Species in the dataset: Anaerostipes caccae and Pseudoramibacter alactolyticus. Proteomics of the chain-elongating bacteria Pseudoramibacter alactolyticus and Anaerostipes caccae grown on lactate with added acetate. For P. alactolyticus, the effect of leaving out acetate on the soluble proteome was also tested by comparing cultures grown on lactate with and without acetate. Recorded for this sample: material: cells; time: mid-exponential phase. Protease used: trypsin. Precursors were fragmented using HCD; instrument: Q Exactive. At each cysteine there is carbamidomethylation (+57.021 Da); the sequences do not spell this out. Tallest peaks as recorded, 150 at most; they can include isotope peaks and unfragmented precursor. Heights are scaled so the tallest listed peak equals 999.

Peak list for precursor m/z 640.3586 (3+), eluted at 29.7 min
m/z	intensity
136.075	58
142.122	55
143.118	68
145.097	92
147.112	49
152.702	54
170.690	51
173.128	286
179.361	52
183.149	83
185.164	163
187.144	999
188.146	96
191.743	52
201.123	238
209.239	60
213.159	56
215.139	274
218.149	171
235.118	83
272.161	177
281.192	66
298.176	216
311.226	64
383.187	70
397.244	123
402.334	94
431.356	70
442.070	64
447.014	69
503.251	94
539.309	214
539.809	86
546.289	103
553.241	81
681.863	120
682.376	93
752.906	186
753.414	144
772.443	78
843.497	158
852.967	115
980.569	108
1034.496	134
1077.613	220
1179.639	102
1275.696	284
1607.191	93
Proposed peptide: TITVAASPTPHAEILAQAK
Chance of being right: 0.99
Could also be: none found
Modified residues: none | Elemental formula: C85H143N23O27 | Theoretical neutral mass: 1918.0524 Da | Precursor error: +0.8 ppm | Matched intensity: 64% | Backbone bonds with an ion: 10 of 18 | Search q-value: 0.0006 | Organism: Pseudoramibacter alactolyticus | Precursor neutral mass: 1918.054 Da | Residues the ladder does not order: T1-I2, T3-V4, P8-T9, E13-Q17
Identified fragments: 147.11 is y1; 187.14 is a2; 188.15 is a2 isotope; 201.12 is y2-NH3; 215.14 is b2; 218.15 is y2; 235.12 is PH internal; 272.16 is TVA internal; 298.18 is b3-H2O; 397.24 is b4-H2O; 539.31 is y10(2+); 539.81 is y10(2+) isotope; 681.86 is y13(2+); 752.91 is y15(2+); 753.41 is y15(2+) isotope; 772.44 is y7; 843.50 is y8; 852.97 is y17(2+); 980.57 is y9; 1077.61 is y10; 1275.70 is y12